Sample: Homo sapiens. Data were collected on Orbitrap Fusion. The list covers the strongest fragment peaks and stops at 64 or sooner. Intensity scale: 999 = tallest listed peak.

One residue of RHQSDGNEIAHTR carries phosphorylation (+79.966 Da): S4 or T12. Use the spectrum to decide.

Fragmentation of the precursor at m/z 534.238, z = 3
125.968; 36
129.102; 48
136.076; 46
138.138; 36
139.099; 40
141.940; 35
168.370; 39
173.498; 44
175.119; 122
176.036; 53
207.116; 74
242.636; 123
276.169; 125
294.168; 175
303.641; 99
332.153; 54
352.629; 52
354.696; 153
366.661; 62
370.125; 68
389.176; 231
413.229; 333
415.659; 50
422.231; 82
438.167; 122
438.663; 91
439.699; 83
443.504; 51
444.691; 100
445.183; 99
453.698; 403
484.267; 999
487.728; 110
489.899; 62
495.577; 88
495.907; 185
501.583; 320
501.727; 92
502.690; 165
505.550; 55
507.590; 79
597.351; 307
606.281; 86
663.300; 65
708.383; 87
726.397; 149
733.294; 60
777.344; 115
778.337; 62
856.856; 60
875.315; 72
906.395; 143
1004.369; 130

Agreement with y3 at 413.229, y4 at 484.267 and y5 at 597.351 is found for S4 but not for T12. The site is S4, and the peptide is written RHQS(ph)DGNEIAHTR.

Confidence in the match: 0.99
Labelled peaks: y4 = 484.267 | b8-98^2 = 453.698 | y3 = 413.229 | parent-98^3 = 501.583 | y5 = 597.351 | b7-98^2 = 389.176 | b2 = 294.168 | b8^2 = 502.690 | y6-18^2 = 354.696 | y6 = 726.397 | b8-98 = 906.395 | b8 = 1004.369 | y2 = 276.169 | y4^2 = 242.636 | y1 = 175.119 | b7^2 = 438.167 | b7-98 = 777.344 | b5-98^2 = 303.641 | b7^2+i = 438.663 | y6-18 = 708.383 | b5-98 = 606.281 | b3 = 422.231 | y3^2 = 207.116 | b7 = 875.315 | b6-98 = 663.300 | b7-98+i = 778.337 | b6-98^2 = 332.153 | b5^2 = 352.629